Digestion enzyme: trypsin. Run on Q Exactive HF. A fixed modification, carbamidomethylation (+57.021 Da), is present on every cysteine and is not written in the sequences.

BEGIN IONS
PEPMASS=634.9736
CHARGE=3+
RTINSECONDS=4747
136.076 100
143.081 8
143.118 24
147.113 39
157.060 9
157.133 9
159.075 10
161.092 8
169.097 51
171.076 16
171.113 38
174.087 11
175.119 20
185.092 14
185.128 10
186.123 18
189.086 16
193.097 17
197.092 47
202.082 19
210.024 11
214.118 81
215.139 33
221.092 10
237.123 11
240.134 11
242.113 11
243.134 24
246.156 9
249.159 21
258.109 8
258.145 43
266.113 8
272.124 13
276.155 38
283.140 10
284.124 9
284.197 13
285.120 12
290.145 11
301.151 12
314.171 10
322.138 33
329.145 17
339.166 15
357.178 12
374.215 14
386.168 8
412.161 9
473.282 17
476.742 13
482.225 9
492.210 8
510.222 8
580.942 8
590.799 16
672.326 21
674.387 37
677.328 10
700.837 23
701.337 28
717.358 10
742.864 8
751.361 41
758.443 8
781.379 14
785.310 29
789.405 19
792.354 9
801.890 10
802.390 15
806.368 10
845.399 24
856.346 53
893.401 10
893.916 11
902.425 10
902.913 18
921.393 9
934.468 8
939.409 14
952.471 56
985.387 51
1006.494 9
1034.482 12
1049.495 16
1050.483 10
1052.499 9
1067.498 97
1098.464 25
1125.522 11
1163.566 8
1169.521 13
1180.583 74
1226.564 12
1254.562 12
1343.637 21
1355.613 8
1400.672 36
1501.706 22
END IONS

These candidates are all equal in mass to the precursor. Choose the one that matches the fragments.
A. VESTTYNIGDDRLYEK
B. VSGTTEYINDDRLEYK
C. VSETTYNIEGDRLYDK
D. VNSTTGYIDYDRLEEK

It is D, VNSTTGYIDYDRLEEK. Count of matched b and y ions: 3 for A, 3 for B, 2 for C and 20 for D.

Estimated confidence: 99%
Assignments: 136.076: imm Y, 147.113: y1, 159.075: internal TG, 161.092: internal ST-CO, 171.076: internal ST-H2O, 174.087: internal NS-CO, 186.123: a2, 189.086: internal ST, 193.097: internal GY-CO, 197.092: b2-NH3, 202.082: internal NS, 214.118: b2, 215.139: internal LE-CO, 221.092: internal GY, 243.134: internal LE, 258.145: y2-H2O, 276.155: y2, 283.140: b3-H2O, 284.124: b3-NH3, 301.151: b3, 322.138: internal TGY, 476.742: y7 2+, 590.799: y9 2+, 672.326: y10 2+, 674.387: y5, 700.837: y11 2+, 701.337: y11 2+ iso1, 751.361: y12 2+, 789.405: y6, 801.890: y13 2+, 802.390: y13 2+ iso1, 845.399: y14 2+, 893.916: y15-NH3 2+, 902.425: y15 2+, 934.468: y7-H2O, 952.471: y7, 1049.495: y8-H2O, 1050.483: y8-NH3, 1067.498: y8, 1163.566: y9-NH3, 1180.583: y9, 1343.637: y10, 1400.672: y11, 1501.706: y12